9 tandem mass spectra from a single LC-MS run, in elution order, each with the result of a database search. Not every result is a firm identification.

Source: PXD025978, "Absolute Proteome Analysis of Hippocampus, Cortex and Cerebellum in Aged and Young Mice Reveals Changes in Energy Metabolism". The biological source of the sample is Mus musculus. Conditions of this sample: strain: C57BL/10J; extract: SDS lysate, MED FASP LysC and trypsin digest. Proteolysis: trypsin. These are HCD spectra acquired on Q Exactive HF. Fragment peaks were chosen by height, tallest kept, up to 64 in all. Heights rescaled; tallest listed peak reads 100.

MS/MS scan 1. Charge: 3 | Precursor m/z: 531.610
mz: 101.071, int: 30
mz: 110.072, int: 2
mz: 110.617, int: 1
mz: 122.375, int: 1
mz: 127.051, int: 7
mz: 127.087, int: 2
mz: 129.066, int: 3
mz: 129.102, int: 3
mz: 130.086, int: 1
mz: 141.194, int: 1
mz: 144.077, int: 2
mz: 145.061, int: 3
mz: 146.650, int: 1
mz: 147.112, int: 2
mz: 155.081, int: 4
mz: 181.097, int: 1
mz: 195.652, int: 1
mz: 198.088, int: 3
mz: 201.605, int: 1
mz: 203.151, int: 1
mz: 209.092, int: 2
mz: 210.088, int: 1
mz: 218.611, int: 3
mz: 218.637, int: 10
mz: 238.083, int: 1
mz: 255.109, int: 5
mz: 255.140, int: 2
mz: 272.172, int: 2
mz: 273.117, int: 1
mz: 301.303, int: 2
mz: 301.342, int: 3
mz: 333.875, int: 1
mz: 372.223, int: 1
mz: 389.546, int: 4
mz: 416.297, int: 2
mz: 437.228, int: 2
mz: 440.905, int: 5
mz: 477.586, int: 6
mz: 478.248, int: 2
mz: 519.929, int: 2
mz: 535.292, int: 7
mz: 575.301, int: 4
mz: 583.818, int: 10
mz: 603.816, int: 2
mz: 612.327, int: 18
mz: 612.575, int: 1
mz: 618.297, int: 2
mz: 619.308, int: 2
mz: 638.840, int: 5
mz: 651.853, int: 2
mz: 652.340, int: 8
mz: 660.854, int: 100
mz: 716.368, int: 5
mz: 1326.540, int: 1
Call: GSQPGPPVERQSTPR (very strong)
Assignments: 101.071 [Q immonium]; 127.051 [b2-H2O]; 127.087 [internal-PG-CO]; 145.061 [b2]; 155.081 [internal-PG]; 255.109 [b3-H2O]; 272.172 [y2]; 273.117 [b3]; 437.228 [y7++]; 440.905 [y12+++]; 478.248 [y8-NH3++]; 535.292 [y9++]; 575.301 [y10-NH3++]; 583.818 [y10++]; 603.816 [y11-NH3++]; 612.327 [y11++]; 651.853 [y12-H2O++]; 652.340 [y12-NH3++]; 660.854 [y12++]; 716.368 [y13-NH3++]

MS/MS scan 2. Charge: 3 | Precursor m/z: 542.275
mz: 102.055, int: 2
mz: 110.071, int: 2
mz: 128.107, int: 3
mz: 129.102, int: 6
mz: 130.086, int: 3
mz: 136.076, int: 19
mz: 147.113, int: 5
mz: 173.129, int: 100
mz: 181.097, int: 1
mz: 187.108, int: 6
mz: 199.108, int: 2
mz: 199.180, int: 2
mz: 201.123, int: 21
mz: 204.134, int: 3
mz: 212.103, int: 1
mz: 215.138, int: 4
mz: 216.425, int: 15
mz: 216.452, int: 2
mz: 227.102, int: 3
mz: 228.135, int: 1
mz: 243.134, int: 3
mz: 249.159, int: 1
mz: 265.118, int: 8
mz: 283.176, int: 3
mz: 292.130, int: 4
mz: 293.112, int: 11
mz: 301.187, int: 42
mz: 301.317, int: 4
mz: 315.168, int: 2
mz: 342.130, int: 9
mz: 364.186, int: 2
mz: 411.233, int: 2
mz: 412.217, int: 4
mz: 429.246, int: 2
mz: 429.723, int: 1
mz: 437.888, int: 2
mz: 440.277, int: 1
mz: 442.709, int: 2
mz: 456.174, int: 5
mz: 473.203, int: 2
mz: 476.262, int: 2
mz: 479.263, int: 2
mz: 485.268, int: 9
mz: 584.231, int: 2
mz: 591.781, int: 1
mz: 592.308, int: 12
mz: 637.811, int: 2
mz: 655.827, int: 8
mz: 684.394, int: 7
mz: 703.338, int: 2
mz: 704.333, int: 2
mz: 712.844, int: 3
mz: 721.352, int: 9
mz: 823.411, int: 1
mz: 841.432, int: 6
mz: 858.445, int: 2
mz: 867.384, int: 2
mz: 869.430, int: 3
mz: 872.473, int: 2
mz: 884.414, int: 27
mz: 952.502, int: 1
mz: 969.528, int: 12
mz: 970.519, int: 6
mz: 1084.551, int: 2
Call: none found

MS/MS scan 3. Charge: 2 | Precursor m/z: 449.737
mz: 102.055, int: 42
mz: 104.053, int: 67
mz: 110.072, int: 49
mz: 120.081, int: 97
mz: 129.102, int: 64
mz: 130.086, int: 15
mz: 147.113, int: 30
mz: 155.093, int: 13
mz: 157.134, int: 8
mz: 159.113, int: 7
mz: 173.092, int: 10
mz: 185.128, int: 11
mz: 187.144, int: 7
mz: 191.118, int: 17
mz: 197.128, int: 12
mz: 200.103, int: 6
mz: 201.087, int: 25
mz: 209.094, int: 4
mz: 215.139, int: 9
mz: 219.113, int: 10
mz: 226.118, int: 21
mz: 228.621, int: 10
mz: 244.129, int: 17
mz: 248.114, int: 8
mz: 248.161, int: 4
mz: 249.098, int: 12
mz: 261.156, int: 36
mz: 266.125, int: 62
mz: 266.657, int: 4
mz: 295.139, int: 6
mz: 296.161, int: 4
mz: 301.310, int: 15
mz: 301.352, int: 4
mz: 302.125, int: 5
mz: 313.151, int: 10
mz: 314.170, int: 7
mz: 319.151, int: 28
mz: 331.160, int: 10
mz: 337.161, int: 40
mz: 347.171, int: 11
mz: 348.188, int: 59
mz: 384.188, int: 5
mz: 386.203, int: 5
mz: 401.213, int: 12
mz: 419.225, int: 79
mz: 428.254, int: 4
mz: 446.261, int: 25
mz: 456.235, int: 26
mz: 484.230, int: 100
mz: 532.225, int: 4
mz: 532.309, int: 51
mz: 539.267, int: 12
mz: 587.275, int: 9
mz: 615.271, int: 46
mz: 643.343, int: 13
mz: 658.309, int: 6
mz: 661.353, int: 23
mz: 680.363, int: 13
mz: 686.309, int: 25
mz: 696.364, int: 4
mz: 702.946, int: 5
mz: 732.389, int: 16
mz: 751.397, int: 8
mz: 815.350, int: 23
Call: FASLFDAK (weak)
Assignments: 120.081 [F immonium]; 129.102 [y1-H2O]; 130.086 [y1-NH3]; 147.113 [y1]; 191.118 [a2]; 219.113 [b2]; 401.213 [b4-H2O]; 419.225 [b4]; 680.363 [y6]; 751.397 [y7]
Likely co-fragmented peptide: HQAFMAELASNK, 3+, precursor 449.56. Ions: 261.156 [y2]; 266.125 [b2]; 337.161 [b3]; 348.188 [y3]; 484.230 [b4]; 532.309 [y5]; 615.271 [b5]; 661.353 [y6]; 686.309 [b6]; 732.389 [y7]; 815.350 [b7]

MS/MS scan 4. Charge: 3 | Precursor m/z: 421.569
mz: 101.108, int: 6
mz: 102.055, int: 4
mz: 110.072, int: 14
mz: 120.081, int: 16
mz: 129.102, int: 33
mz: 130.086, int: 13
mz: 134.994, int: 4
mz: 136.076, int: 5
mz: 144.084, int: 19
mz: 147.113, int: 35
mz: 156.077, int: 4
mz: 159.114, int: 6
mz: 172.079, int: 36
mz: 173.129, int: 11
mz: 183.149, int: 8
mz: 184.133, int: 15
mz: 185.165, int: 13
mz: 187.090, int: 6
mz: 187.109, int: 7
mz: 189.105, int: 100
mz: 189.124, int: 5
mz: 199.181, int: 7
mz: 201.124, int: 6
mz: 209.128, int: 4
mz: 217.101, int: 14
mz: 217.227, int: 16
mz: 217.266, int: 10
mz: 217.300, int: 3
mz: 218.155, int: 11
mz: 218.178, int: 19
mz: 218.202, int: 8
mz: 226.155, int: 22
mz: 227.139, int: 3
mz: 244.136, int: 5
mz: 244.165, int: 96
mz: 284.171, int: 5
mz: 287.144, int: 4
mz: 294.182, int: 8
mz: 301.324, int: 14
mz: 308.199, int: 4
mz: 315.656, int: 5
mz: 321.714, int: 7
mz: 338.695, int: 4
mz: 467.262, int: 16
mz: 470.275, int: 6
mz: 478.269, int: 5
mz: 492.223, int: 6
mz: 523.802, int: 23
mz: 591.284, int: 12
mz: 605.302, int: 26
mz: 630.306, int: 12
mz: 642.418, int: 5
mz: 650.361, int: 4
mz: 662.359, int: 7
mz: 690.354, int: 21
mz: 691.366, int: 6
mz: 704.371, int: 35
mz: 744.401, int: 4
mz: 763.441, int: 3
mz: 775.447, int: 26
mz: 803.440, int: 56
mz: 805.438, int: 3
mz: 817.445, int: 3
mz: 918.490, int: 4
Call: not identified

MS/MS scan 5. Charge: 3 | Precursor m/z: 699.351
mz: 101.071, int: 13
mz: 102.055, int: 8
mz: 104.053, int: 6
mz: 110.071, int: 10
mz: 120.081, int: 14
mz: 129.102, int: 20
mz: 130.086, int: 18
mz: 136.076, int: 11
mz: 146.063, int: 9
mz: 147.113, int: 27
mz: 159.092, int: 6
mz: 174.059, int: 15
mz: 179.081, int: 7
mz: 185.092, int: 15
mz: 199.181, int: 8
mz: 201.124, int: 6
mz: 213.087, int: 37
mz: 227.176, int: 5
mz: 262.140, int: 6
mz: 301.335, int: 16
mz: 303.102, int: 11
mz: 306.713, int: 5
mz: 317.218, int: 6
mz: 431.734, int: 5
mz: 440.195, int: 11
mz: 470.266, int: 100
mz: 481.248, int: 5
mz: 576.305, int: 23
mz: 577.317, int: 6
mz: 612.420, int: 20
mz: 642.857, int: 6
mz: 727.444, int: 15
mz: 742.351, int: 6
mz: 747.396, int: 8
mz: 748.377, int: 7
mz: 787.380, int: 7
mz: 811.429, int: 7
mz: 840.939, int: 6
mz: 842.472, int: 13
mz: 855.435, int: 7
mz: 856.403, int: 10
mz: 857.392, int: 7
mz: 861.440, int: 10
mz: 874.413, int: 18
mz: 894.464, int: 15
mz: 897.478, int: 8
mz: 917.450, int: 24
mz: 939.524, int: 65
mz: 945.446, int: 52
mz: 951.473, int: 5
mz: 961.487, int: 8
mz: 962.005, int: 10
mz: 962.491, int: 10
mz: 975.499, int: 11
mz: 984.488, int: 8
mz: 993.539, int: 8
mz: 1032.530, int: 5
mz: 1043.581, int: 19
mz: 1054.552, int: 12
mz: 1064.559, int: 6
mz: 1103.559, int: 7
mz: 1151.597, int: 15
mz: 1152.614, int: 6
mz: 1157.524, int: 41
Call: no reliable match

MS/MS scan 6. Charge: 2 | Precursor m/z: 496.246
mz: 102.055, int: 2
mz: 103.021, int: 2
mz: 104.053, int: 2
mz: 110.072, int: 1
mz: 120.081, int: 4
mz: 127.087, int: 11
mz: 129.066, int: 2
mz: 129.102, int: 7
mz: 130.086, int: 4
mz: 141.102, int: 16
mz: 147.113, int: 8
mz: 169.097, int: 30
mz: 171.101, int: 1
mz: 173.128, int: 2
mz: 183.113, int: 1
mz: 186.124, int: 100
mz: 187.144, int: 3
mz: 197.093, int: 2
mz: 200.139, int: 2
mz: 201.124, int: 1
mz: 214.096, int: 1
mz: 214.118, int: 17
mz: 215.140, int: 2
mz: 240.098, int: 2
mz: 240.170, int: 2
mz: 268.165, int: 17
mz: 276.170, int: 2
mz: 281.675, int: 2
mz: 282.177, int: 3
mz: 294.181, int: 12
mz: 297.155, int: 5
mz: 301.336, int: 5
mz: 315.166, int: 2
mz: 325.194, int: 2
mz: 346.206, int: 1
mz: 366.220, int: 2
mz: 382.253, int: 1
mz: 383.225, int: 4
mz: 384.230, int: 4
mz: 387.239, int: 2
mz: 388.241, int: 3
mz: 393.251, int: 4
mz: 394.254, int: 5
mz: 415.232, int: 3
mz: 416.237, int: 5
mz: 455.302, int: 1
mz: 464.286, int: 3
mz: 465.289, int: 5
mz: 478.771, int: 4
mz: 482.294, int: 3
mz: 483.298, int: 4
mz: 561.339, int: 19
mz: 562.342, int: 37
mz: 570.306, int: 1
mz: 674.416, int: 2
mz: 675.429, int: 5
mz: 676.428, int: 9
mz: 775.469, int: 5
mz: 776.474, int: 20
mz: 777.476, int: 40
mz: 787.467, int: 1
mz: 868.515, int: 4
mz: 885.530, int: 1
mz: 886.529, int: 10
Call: unassigned
Some peaks fit a peptide that may have been co-isolated: NVTLPAVFK, 2+, precursor 494.80. Ions: 147.113 [y1]; 214.118 [b2]; 294.181 [y2]; 315.166 [b3]; 393.251 [y3]; 464.286 [y4]; 561.339 [y5]; 775.469 [y7]

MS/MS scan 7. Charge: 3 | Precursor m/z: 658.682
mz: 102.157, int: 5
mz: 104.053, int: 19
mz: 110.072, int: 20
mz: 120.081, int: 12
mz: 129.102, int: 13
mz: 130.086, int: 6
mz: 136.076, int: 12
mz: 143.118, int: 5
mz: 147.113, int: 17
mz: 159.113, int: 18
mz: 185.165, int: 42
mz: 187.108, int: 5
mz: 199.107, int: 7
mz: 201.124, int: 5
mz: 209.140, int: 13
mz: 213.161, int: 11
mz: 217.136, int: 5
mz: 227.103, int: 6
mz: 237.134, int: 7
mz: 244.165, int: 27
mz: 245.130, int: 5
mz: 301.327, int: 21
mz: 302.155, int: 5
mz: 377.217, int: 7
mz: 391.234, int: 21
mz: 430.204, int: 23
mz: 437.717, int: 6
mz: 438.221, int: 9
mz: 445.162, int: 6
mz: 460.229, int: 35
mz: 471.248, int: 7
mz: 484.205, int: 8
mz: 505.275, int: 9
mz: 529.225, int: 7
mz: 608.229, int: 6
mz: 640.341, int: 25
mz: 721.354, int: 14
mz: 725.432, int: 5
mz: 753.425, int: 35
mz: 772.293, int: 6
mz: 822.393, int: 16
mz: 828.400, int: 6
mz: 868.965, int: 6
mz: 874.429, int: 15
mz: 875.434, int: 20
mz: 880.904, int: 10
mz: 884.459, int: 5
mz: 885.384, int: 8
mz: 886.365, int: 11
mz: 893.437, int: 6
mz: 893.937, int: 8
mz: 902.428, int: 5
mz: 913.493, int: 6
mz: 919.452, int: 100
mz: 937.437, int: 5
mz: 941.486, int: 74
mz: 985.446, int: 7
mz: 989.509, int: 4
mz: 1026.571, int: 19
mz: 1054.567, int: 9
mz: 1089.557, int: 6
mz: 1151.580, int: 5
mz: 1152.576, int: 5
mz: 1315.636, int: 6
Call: no peptide assigned

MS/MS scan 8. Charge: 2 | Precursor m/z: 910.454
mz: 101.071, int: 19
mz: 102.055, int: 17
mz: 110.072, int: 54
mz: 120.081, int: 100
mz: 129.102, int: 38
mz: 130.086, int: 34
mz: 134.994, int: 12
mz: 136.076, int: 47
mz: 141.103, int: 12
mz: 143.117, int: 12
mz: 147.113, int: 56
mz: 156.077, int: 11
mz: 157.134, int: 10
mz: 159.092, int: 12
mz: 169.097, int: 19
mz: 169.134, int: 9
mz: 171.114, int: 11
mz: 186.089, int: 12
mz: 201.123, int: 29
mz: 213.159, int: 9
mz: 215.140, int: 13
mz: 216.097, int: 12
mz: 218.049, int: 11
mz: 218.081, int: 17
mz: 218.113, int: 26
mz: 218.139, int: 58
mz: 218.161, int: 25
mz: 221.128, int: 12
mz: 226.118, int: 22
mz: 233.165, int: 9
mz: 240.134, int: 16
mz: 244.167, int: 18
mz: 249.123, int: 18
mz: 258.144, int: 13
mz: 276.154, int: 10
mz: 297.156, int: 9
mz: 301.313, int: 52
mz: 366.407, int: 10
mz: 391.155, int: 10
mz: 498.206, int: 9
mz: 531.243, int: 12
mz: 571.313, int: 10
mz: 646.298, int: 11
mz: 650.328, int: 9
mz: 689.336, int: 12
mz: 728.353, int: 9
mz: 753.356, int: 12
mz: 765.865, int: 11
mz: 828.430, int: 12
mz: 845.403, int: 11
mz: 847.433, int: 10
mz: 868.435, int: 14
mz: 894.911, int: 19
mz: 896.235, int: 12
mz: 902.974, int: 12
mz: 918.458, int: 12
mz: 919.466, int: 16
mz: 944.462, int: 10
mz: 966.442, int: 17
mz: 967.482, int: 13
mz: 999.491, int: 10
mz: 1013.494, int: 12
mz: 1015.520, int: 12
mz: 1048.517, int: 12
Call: unassigned

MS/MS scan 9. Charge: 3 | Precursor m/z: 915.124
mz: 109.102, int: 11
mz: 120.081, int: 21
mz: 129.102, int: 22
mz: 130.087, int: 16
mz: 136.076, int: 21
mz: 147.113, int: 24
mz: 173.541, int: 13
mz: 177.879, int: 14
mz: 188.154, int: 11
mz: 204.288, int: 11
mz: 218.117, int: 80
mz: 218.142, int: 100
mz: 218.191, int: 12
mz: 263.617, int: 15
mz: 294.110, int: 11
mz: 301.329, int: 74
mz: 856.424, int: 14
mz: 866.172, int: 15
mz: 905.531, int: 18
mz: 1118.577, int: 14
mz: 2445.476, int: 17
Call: none found